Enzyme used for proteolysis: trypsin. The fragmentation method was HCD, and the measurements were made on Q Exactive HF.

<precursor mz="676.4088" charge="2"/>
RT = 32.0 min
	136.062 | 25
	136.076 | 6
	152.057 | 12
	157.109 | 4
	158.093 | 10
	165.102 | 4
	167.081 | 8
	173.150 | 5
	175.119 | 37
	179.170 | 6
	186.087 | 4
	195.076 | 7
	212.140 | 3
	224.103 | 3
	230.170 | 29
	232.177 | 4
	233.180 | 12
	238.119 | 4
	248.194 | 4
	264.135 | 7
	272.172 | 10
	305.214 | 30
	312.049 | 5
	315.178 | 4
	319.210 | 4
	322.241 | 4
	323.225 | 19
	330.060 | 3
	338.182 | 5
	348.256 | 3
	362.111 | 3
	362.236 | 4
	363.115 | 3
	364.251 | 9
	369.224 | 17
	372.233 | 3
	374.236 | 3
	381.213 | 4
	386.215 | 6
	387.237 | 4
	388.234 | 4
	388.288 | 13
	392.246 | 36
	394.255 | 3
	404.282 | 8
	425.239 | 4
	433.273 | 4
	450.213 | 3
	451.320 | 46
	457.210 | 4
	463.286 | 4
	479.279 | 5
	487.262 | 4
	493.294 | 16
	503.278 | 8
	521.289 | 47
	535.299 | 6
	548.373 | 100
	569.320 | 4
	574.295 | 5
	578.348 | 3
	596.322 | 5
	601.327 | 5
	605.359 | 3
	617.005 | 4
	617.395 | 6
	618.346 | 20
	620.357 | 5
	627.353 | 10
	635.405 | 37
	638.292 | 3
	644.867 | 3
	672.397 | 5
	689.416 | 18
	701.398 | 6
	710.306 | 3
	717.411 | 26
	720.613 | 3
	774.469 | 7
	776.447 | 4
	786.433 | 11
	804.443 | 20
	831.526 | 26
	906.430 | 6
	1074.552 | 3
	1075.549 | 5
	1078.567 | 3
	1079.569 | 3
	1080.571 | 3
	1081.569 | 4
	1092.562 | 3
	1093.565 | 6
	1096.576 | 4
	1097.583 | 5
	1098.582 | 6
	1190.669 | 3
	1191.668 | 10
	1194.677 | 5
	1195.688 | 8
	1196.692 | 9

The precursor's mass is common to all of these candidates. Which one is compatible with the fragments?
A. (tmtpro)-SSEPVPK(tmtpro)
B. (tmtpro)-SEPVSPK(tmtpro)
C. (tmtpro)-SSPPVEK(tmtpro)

Candidate B, (tmtpro)-SEPVSPK(tmtpro). Ion types: b and y; matched: 5 for A, 9 for B and 3 for C.

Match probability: 0.99
Fragment matches:
305.214 tag ion
364.251 a1
381.213 int. PVSP
392.246 b1
451.320 y1
493.294 a2
503.278 b2-H2O
521.289 b2
548.373 y2
617.395 y3-H2O
618.346 b3
635.405 y3
689.416 a4
717.411 b4
776.447 a5
786.433 b5-H2O
804.443 b5
831.526 y5